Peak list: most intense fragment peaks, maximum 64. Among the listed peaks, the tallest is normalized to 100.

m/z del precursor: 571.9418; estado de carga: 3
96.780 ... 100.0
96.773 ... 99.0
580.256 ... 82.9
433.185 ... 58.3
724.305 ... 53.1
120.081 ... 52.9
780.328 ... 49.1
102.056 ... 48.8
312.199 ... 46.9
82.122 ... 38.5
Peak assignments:
  433.185 b(3) +REM[Oxidation]
  580.256 b(4) +F
  780.328 b(6) +AE
  102.056 imm. E
  120.081 imm. F
Shortlist:
1. REM[Oxidation]FAETDETVNKK, probability 0.60
Neutral mass: 1712.804 Da

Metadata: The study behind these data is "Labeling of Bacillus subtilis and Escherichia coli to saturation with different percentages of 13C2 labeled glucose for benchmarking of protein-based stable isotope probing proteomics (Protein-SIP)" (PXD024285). The study covers Escherichia coli and Bacillus subtilis subsp. subtilis 6051-HGW. Experimental condition: strain: ATCC 6051; material: cells; medium: Bacillus minimal medium with glucose; treatment: glucose-2-13C labeling; dose: 0% 13C2 glucose (natural abundance). Enzymatic digestion was performed using trypsin. Run on Q Exactive Plus, fragmented with HCD.